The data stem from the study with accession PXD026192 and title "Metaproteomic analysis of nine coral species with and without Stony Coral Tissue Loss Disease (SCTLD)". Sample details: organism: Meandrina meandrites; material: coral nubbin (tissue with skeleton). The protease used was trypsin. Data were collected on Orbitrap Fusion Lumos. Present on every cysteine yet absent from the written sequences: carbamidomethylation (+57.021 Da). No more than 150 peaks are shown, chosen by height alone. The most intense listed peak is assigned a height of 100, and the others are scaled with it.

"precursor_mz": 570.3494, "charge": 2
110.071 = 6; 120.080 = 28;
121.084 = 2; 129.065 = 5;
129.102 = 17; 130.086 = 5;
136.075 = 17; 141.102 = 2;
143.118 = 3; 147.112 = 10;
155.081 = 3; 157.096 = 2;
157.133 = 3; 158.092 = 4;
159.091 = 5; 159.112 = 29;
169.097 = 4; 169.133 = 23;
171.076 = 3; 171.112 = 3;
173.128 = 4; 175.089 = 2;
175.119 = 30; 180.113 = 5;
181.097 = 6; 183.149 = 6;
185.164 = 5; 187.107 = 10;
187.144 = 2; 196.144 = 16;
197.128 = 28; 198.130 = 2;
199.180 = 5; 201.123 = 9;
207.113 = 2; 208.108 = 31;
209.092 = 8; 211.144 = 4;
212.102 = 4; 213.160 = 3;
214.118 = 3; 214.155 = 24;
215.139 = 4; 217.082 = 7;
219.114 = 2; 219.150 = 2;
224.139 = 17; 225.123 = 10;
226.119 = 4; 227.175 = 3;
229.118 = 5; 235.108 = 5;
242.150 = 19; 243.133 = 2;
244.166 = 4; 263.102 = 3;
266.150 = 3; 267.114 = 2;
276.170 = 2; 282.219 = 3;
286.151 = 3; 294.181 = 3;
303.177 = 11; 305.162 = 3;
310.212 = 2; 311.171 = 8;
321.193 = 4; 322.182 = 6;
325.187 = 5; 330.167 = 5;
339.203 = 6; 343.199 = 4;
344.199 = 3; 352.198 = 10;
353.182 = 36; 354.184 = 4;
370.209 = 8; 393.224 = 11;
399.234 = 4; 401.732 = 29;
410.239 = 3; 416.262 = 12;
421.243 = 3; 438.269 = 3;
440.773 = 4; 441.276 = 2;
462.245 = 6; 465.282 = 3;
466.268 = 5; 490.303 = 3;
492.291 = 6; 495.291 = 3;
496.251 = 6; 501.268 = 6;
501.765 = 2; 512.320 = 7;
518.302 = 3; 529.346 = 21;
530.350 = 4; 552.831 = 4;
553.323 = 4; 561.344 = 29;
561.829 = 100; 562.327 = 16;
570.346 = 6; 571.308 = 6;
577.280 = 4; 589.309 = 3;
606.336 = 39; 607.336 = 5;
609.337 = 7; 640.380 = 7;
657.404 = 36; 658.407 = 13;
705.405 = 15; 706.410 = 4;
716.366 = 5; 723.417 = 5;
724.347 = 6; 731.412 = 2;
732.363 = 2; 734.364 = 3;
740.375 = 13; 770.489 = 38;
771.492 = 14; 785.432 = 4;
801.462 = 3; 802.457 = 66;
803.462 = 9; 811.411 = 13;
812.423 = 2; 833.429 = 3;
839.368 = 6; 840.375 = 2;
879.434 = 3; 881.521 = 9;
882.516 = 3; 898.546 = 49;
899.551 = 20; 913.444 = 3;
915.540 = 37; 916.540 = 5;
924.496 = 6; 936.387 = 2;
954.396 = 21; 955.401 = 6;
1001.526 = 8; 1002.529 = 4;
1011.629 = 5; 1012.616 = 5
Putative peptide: QLQIQLLQR (secure, 99%)
Mods: none
Elemental formula: C50H90N16O14
Calculated monoisotopic mass: 1138.6822 Da
Error: +1.8 ppm
Intensity explained: 33%
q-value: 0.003
Observed mass: 1138.684 Da
Stretches of unproven order: none
Labelled peaks:
ion	m/z
y1-NH3	158.09
y1	175.12
int(LL-CO)	199.18
a2	214.16
b2-H2O	224.14
b2-NH3	225.12
int(LL)	227.18
b2	242.15
y2-NH3	286.15
y2	303.18
b3-H2O	352.20
b3-NH3	353.18
b3-NH3 iso1	354.18
b3	370.21
y3-NH3	399.23
y3	416.26
b4-H2O	465.28
b4-NH3	466.27
y4-NH3	512.32
y4	529.35
y4 iso1	530.35
prec-H2O(2+)	561.34
prec(2+)	570.35
y5-NH3	640.38
y5	657.40
y5 iso1	658.41
y6	770.49
y6 iso1	771.49
y7-NH3	881.52
y7	898.55
y7 iso1	899.55
y8	1011.63
Likely also present: TDLAMLYASR (2+), giving b2 217.08, b3 330.17, y4 496.25, y5 609.34, y6 740.38, y7 811.41, b8 879.43, y8 924.50